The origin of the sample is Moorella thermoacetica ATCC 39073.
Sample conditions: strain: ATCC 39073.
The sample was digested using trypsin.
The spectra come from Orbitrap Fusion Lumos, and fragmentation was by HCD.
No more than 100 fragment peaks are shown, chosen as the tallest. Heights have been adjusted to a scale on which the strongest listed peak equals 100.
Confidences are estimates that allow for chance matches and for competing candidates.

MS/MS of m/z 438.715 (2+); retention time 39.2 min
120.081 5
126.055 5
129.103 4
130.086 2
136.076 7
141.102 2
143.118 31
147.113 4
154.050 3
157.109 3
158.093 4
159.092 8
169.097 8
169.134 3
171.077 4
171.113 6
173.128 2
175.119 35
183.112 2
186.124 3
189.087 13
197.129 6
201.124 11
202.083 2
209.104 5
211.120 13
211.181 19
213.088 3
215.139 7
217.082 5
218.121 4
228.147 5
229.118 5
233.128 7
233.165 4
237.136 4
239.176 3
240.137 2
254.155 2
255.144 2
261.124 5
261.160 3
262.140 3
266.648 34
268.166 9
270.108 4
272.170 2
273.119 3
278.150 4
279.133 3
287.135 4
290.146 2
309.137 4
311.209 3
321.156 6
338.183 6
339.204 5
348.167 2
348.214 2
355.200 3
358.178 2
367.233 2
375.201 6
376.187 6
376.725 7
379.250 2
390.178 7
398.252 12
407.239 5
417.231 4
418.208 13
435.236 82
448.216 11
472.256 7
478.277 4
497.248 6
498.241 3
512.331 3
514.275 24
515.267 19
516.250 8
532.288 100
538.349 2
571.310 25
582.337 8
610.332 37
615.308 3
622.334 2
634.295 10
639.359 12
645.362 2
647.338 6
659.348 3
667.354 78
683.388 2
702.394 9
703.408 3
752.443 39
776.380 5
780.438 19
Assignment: ELWGTDR, very likely
Intensity explained: 9%; Backbone bonds with an ion: 4 of 6; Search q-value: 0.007; Precursor neutral mass: 875.415 Da; Order not fixed by the main ion series: E1-L2, G4-T5
Interpreted peaks: 157.11 (y1-H2O+); 158.09 (y1-NH3+); 159.09 (Imm-W); 175.12 (y1+); 215.14 (a2+); 273.12 (y2-NH3+); 290.15 (y2+); 309.14 (y5-NH3++); 448.22 (y4+); 634.30 (y5+)
Probably mixed in: GLARPDGLPPYR [z=3] - 171.11 (b2+); 338.18 (y2+); 398.25 (b4+); 435.24 (y3+); 532.29 (y4+); 610.33 (b6+); 667.35 (b7+); 702.39 (y6+); 780.44 (b8+)